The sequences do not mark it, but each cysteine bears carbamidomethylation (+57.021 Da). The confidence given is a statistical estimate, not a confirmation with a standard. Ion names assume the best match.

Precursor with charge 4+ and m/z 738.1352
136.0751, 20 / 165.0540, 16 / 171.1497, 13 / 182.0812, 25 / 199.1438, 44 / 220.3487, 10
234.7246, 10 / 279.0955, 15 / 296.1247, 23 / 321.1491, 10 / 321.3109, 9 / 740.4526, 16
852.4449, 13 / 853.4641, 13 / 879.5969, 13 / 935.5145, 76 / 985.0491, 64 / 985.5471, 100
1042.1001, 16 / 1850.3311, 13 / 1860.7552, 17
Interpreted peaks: 182.0812: y1 +Y, 296.1247: y2 +N, 199.1438: b2 +VV, 935.5145: b16^2+, 985.0491: b17^2+ +V, 852.4449: b23^3+, 279.0955: y2-17, 171.1497: a2, 136.0751: Imm-Y, 985.5471: b17^2+ M+1
Likeliest peptide: VVVMPKKRQALVEFEDVLGACNAVNY (weak, 60%) or another sequence or form (weak, 40%)
Measured neutral mass: 2948.512 Da

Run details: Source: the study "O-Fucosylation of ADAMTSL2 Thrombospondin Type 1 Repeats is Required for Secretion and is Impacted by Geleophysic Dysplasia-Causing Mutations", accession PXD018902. The sample material stems from Mus musculus. The sample: strain: HEK293T (expression host); material: purified recombinant ADAMTSL2-Myc-6xHis protein. Proteolytic enzyme: chymotrypsin. Instrument: Q Exactive (fragmentation by HCD).